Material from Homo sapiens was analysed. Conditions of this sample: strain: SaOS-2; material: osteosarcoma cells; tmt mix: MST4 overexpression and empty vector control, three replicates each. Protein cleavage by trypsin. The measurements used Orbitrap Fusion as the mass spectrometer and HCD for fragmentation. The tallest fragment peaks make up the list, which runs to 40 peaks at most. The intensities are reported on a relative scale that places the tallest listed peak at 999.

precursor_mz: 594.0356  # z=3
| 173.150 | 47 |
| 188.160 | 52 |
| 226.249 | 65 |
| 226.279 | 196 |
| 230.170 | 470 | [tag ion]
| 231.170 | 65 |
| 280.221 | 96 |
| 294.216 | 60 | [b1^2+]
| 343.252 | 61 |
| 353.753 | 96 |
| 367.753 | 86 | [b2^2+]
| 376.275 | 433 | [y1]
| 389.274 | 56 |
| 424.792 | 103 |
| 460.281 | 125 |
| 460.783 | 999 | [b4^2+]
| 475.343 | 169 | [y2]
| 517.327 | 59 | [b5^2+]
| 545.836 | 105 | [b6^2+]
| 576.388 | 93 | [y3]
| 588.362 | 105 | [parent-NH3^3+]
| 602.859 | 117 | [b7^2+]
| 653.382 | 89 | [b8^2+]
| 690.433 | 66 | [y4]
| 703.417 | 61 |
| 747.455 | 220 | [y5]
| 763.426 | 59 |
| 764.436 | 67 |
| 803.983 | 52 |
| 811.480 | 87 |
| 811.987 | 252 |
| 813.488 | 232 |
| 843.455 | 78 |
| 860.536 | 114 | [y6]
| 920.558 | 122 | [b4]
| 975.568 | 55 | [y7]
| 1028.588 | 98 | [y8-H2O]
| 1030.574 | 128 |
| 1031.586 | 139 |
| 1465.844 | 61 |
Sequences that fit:
- [TMT6plex]-K[TMT6plex]FADIGNTVK[TMT6plex] (99%)
Modifications: a TMT 6/10/11-plex tag on the N-terminus, a TMT 6/10/11-plex tag on K1 and a TMT 6/10/11-plex tag on K10 | Elemental formula: C73[13C]12H141N16[15N]3O21 | Monoisotopic mass: 1779.0863 Da | Share of listed intensity explained: 61% | Bonds covered: 9 of 9 | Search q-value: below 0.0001 | Organism: Homo sapiens | Neutral mass: 1779.085 Da | Stretches of unproven order: none